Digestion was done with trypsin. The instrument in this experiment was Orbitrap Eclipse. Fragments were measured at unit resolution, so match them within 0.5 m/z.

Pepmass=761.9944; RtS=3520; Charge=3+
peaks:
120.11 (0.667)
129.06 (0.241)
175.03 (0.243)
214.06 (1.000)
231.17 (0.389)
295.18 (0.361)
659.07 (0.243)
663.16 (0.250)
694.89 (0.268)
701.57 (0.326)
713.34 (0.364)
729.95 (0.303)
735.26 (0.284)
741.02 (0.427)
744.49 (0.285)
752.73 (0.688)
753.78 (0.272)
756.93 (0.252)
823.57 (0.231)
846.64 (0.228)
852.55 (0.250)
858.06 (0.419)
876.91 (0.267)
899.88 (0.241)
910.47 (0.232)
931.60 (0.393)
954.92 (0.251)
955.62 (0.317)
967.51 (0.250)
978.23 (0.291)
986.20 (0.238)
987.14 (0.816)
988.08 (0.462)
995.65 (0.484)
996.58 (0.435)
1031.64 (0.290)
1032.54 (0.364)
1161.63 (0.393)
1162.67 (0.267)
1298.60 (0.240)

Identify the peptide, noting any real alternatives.
- FM(+15.99)QFSSLEHEGEYYM(+15.99)TPR, almost certain, 99%

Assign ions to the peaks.
| m/z | ion |
|---|---|
| 175.03 | y(1) |
| 846.64 | y(6) |
| 1032.54 | y(8) |
| 1161.63 | y(9) |
| 1298.60 | y(10) |
| 858.06 | y(14)^2 |
| 931.60 | y(15)^2 |
| 995.65 | y(16)^2 |
| 713.34 | y(17)^3 |
| 295.18 | b(2) |
| 744.49 | b(6) |
| 120.11 | imm(F) |
| 1162.67 | y(9) iso1 |

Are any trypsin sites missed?
None.

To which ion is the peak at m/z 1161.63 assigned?
Identity of m/z 1161.63: y(9) - the last 9 residues (EGEYYMTPR), charge 1+.